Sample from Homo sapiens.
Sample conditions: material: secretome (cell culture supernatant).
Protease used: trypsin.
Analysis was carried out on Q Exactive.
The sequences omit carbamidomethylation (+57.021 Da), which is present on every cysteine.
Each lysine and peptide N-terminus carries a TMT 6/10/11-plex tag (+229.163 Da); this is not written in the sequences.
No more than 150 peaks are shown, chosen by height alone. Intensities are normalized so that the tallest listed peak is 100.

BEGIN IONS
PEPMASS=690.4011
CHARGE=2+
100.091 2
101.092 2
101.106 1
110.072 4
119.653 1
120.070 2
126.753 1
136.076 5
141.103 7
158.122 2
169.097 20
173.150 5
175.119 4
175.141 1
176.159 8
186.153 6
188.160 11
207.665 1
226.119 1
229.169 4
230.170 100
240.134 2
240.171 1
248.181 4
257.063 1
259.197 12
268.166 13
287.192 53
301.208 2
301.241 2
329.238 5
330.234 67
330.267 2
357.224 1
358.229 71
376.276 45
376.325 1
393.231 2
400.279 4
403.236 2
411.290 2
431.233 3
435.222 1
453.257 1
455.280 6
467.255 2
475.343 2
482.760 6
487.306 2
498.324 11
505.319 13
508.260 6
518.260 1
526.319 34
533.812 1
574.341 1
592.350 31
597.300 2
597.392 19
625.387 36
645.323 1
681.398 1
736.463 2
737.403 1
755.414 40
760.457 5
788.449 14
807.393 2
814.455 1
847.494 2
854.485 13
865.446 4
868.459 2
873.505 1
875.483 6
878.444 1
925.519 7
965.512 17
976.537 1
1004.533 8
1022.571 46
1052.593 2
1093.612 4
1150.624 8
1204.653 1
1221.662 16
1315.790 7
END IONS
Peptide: GAPAVYSEK
Match confidence: 99%
PTMs: only the fixed ones | Chemical formula: C57[13C]8H104N12[15N]2O18 | Calculated mass: 1378.7862 Da | Precursor error: +1.0 ppm | Bonds covered: 8 of 8 | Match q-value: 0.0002 | Taxon: Homo sapiens | Order not shown by the fragments: none
Ions assigned:
* 136.076 = immonium Y
* 141.103 = int(AP-CO)
* 169.097 = int(AP)
* 230.170 = tag ion
* 240.134 = int(APA)
* 259.197 = a1
* 268.166 = int(PAV)
* 287.192 = b1
* 330.234 = a2
* 358.229 = b2
* 376.276 = y1
* 455.280 = b3
* 487.306 = y2-H2O
* 498.324 = a4
* 505.319 = y2
* 518.260 = int(PAVYS)
* 526.319 = b4
* 574.341 = y3-H2O
* 592.350 = y3
* 597.392 = a5
* 625.387 = b5
* 681.398 = parent-H2O^2+
* 737.403 = y4-H2O
* 755.414 = y4
* 760.457 = a6
* 788.449 = b6
* 847.494 = a7
* 854.485 = y5
* 875.483 = b7
* 925.519 = y6
* 976.537 = a8
* 1004.533 = b8
* 1022.571 = y7
* 1093.612 = y8